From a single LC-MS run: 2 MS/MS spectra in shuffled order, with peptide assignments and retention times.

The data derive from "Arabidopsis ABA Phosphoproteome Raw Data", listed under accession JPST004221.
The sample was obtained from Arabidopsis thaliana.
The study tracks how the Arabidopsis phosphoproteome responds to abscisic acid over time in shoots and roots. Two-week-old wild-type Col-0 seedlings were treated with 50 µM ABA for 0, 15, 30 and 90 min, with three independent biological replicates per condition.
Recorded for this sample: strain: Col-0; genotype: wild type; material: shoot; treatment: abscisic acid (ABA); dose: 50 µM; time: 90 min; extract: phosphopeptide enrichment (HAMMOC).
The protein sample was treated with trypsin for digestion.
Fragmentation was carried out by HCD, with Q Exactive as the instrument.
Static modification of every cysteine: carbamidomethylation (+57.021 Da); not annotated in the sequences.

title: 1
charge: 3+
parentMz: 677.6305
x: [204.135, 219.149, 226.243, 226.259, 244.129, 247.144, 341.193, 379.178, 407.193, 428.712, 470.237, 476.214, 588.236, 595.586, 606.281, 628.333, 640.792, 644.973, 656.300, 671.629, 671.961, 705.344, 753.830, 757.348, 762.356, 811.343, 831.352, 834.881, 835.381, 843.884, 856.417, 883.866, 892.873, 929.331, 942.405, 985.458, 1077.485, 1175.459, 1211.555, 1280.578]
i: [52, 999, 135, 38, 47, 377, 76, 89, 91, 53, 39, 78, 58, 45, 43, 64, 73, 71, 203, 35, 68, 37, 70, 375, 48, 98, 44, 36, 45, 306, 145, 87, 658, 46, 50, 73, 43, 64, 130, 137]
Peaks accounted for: y2 = 204.135 | a2 = 219.149 | int. DK = 244.129 | b2 = 247.144 | y3 = 341.193 | y7(2+) = 379.178 | int. YDK = 407.193 | y8(2+) = 428.712 | y4 = 470.237 | b9(2+) = 588.236 | y15(3+) = 595.586 | y11(2+) = 606.281 | y12-H3PO4(2+) = 640.792 | prec-H3PO4(3+) = 644.973 | y6 = 656.300 | prec-H2O(3+) = 671.629 | prec-NH3(3+) = 671.961 | y13(2+) = 753.830 | y7 = 757.348 | y14-H3PO4(2+) = 762.356 | y14(2+) = 811.343 | y15-H3PO4(2+) = 843.884 | y8 = 856.417 | y15-H2O(2+) = 883.866 | y15(2+) = 892.873 | y16(2+) = 942.405 | y9 = 985.458 | b9-H3PO4 = 1077.485 | b9 = 1175.459 | y11 = 1211.555 | y12-H3PO4 = 1280.578
Assignment: FVYDKS(+79.97)PEEVTGEEHGK - 99%
Eluted at 43.1 min

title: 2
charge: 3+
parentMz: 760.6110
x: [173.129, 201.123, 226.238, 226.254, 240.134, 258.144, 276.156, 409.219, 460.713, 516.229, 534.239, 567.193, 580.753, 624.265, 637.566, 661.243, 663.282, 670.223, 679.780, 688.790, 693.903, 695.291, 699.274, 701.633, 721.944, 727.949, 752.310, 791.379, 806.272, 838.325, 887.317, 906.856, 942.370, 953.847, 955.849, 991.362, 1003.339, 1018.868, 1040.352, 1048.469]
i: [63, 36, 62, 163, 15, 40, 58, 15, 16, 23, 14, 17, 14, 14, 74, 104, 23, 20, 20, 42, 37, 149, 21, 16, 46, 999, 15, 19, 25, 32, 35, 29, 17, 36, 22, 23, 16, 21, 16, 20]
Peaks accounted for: a2 = 173.129 | b2 = 201.123 | y2-H2O = 258.144 | y2 = 276.156 | b4 = 409.219 | y7(2+) = 460.713 | y4-H2O = 516.229 | y4 = 534.239 | b10-H3PO4(2+) = 567.193 | y9-H2O(2+) = 580.753 | y10-H3PO4(2+) = 624.265 | y5 = 663.282 | y15(3+) = 670.223 | y11-H3PO4(2+) = 688.790 | y16(3+) = 693.903 | prec-H3PO4(3+) = 727.949 | y6 = 791.379 | b7 = 806.272 | y14-H3PO4(2+) = 887.317 | b16-H3PO4(2+) = 953.847 | y15-H3PO4(2+) = 955.849 | y16-H3PO4(2+) = 991.362 | y16(2+) = 1040.352
Assignment: SLAHS(+79.97)DDES(+79.97)EEEKEEEEK - 99%
Eluted at 24.4 min